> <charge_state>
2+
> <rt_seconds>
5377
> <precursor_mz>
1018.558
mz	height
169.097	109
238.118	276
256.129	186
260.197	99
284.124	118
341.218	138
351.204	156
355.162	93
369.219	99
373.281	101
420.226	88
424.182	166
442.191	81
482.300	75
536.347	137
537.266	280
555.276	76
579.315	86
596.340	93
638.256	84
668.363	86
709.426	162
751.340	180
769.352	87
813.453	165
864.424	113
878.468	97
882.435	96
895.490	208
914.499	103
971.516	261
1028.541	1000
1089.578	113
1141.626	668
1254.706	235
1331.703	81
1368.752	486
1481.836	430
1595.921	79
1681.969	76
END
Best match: DAPASILNLLGGTGGYYIIK (0.99)
Mods: none
Chemical formula: C94H150N22O28
Calculated monoisotopic mass: 2035.0990 Da
Matched intensity: 77%
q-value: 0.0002
Taxon: Segatella baroniae
Fragment assignments:
- y2, 260.20
- y3, 373.28
- y4, 536.35
- y7, 813.45
- y8, 914.50
- y9, 971.52
- y10, 1028.54
- y11, 1141.63
- y12, 1254.71
- y13, 1368.75
- y14, 1481.84
- y16, 1681.97
- b3, 284.12
- b4, 355.16
- b5, 442.19
- b6, 555.28
- b7, 668.36
- b9, 895.49
- b5-H2O, 424.18
- b6-H2O, 537.27
- b9-NH3, 878.47
- a3, 256.13
- internal AP, 169.10
- internal ILN, 341.22
- internal PASIL, 482.30
- internal PASILN, 596.34

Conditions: The material is from Segatella baroniae B14. The sample: strain: B14; material: cells; medium: M2-B. Proteolysis was carried out with trypsin. Instrument used: Q Exactive HF. Fragmentation used: HCD.